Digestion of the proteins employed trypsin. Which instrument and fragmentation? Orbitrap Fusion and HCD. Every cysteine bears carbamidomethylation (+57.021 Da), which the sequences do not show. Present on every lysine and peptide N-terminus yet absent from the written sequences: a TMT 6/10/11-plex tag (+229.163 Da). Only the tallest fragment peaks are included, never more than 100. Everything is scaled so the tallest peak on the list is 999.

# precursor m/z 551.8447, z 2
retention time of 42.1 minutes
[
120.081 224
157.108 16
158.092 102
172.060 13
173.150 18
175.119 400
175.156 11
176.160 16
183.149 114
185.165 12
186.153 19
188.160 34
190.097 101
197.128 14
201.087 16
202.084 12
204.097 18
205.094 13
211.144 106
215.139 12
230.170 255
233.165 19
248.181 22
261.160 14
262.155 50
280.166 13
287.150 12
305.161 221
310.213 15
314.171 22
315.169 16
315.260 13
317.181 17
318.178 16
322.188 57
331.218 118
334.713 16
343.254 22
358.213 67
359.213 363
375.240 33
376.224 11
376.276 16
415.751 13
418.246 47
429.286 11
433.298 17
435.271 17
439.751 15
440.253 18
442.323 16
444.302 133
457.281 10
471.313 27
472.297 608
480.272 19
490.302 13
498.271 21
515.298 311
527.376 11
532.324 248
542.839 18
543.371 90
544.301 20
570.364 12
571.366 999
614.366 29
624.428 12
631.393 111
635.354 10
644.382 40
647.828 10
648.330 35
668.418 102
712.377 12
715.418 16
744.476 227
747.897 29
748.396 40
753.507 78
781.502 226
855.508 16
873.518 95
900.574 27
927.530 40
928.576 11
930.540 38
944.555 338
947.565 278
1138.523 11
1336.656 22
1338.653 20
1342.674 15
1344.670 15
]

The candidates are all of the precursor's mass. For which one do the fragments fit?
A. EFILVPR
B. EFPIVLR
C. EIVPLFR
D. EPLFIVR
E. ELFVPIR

C, namely EIVPLFR.

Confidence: 0.99
Peaks accounted for: immonium F at 120.081 | y1-H2O at 157.108 | y1-NH3 at 158.092 | y1 at 175.119 | internal-PL-CO at 183.149 | internal-VP at 197.128 | internal-PL at 211.144 | whole tag at 230.170 | internal-LF-CO at 233.165 | internal-LF at 261.160 | y2-NH3 at 305.161 | internal-IVP at 310.213 | y2 at 322.188 | a1 at 331.218 | internal-PLF at 358.213 | b1 at 359.213 | y3-NH3 at 418.246 | y3 at 435.271 | a2 at 444.302 | internal-VPLF at 457.281 | b2 at 472.297 | y4-NH3 at 515.298 | y4 at 532.324 | precursor-H2O^2 at 542.839 | a3 at 543.371 | b3 at 571.366 | y5-NH3 at 614.366 | y5 at 631.393 | b4 at 668.418 | y6 at 744.476 | a5 at 753.507 | b5 at 781.502 | a6 at 900.574 | b6 at 928.576